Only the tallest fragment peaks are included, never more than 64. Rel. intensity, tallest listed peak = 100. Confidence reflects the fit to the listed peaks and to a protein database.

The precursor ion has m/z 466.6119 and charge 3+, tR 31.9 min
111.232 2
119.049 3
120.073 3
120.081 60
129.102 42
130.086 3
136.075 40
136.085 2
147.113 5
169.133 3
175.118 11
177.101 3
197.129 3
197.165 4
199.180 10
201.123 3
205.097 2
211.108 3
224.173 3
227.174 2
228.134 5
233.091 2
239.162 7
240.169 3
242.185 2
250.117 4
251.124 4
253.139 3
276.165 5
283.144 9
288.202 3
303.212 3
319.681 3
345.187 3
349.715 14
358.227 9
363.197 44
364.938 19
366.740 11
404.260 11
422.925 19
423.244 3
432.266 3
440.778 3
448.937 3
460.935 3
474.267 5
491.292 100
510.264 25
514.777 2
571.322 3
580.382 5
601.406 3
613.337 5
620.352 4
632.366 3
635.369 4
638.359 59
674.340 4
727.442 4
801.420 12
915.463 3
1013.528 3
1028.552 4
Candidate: KKILNYFSTRK, very high, 99%
Molecular formula: C65H108N18O16; Precursor error: -3.7 ppm; Explained intensity: 61%; Bond coverage: 10 of 10; Protein: Triacylglycerol hydrolase DDHD2 (DDHD2, O94830); Residues: 435-445; Precursor neutral mass: 1396.814 Da; Order not fixed by the main ion series: none
What each peak is: 491.292: y_4, 120.081: F immonium, 638.359: y_5, 129.102: b_2²⁺, 136.075: Y immonium, 801.420: y_6, 404.260: y_3, 199.180: internal IL-CO, 474.267: y_4-NH3, 580.382: b_5-NH3, 147.113: y_1, 228.134: internal LN, 620.352: y_5-H2O, 635.369: y_10²⁺, 1028.552: y_8, 915.463: y_7, 460.935: prec-NH3³⁺, 571.322: y_9²⁺, 240.169: b_2-NH3, 319.681: y_5²⁺, 345.187: internal STR, 303.212: y_2, 130.086: y_1-NH3, 514.777: y_8²⁺, 227.174: internal IL, 242.185: b_4²⁺

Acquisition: Sample origin: Homo sapiens. Digest: trypsin. Fragmentation method: HCD.